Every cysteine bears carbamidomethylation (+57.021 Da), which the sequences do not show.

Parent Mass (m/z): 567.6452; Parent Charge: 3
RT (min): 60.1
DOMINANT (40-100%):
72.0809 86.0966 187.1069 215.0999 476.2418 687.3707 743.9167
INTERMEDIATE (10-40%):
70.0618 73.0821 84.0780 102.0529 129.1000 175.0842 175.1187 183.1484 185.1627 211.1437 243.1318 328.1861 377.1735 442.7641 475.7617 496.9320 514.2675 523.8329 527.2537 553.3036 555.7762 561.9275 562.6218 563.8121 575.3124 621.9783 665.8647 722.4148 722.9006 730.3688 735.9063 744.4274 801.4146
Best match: DVLGDKVEK[Carbamyl]VVVSDR
How sure: 70%
Next best: DVLGDK[Carbamyl]VEKVVVSDR, 10%; anything else, 20%
Source protein: Heat shock cognate protein 80 (L484_020213, W9RXY8)
Annotated peaks, taking the likeliest candidate:
y1	175.12
y3	377.17
y4	476.24
y5	575.31
y12++	687.37
y13++	743.92
b2	215.10
b3	328.19
b9++	514.27
b10++	563.81
a2	187.11
imm. V	72.08
imm. L/I	86.10

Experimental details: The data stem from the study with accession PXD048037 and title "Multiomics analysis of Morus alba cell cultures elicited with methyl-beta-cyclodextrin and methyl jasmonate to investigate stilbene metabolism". The sample was prepared from Morus alba. The digest was prepared with trypsin. Note that the data were acquired on 6550 iFunnel Q-TOF LC/MS with CID fragmentation.